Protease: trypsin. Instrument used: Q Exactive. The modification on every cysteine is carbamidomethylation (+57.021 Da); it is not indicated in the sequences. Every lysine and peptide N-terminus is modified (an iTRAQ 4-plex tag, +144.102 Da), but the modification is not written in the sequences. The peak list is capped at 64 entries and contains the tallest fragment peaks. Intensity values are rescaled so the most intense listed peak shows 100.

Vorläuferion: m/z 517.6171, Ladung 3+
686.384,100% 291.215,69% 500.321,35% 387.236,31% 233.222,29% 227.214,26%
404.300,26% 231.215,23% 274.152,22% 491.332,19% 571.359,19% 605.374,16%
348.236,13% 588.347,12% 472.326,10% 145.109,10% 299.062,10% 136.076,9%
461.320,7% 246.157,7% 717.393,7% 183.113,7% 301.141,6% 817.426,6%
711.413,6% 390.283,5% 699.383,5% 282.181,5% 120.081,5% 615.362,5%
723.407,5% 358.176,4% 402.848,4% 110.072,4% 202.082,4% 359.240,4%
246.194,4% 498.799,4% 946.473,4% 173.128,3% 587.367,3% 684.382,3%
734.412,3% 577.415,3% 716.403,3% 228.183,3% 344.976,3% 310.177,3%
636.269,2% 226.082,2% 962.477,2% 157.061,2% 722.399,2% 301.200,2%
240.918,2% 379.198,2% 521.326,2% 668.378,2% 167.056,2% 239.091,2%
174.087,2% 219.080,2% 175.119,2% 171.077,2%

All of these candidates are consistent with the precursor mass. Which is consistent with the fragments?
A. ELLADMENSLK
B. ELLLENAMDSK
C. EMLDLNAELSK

A fits best. Ion matches (b and y): 12 for A, 4 for B and 3 for C.

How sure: 99%
What each peak is:
291.215: y1
404.300: y2
491.332: y3
605.374: y4
734.412: y5
274.152: b1
387.236: b2
500.321: b3
571.359: b4
686.384: b5
817.426: b6
946.473: b7
587.367: y4-18
588.347: y4-17
716.403: y5-18
717.393: y5-17
962.477: y7-18
668.378: b5-18
246.157: a1
359.240: a2
472.326: a3
174.087: internal-NS-28
202.082: internal-NS
145.109: whole tag